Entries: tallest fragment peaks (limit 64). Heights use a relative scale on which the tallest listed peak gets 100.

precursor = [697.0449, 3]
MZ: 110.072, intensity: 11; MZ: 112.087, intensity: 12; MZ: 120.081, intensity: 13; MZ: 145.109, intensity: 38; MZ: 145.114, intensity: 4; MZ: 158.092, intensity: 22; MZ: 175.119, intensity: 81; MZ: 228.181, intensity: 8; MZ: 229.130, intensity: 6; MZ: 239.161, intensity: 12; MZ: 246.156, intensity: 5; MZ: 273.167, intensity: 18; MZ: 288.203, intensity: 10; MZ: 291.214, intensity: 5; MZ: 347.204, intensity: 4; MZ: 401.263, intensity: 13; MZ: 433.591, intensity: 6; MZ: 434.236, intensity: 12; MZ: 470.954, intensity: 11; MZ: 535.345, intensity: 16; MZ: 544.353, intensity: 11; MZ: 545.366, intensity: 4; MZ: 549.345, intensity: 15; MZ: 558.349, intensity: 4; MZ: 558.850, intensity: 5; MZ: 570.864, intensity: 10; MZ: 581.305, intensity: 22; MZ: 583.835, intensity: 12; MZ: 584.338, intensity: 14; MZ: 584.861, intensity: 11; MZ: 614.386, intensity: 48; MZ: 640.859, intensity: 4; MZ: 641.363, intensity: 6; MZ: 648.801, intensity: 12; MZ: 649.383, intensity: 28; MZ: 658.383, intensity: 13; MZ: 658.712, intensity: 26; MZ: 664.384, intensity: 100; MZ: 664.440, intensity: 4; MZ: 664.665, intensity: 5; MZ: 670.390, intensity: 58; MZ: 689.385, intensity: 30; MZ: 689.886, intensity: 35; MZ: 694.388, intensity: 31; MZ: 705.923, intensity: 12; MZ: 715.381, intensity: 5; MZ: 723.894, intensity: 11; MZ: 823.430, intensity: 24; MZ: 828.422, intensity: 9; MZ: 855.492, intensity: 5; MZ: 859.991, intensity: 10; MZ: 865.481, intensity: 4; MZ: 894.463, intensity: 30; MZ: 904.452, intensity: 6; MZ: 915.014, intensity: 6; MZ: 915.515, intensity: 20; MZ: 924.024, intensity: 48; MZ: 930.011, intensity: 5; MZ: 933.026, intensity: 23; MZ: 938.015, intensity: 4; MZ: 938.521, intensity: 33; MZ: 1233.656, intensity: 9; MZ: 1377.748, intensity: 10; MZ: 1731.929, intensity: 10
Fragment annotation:
y1 +R: 175.119
y2 +A: 246.156
y3 +T: 347.204
y4 +S: 434.236
y5 +F: 581.305
y6 +L: 694.388
y7 +E: 823.430
y8 +A: 894.463
y9^2 +K(+144.10): 583.835
y10^2 +N: 640.859
y11^2 +P: 689.385
b1 +(+144.10)-Q: 273.167
b2 +K(+144.10): 545.366
y1-NH3: 158.092
y2-NH3: 229.130
y12-H3PO4^2: 723.894
y13-H3PO4^2: 859.991
b3-H3PO4: 614.386
b6-H3PO4^2: 549.345
b7-H3PO4^2: 584.861
b8-H3PO4^2: 649.383
b9-H3PO4^2: 705.923
p-H3PO4^3: 664.384
R-NH3 immonium: 112.087
F immonium: 120.081
intact tag: 145.109
y9^2 M+1: 584.338
y10^2 M+1: 641.363
y11^2 M+1: 689.886
Matches:
1. (+144.10)-QK(+144.10)S(+79.97)PNK(+144.10)AELFSTAR | very high, 99%
Error: +1.6 ppm
Protein's organism: Mus musculus
Precursor neutral mass: 2088.113 Da
Order not fixed by the main ion series: none

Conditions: Organism: Mus musculus. The digestion used trypsin. Run on Q Exactive.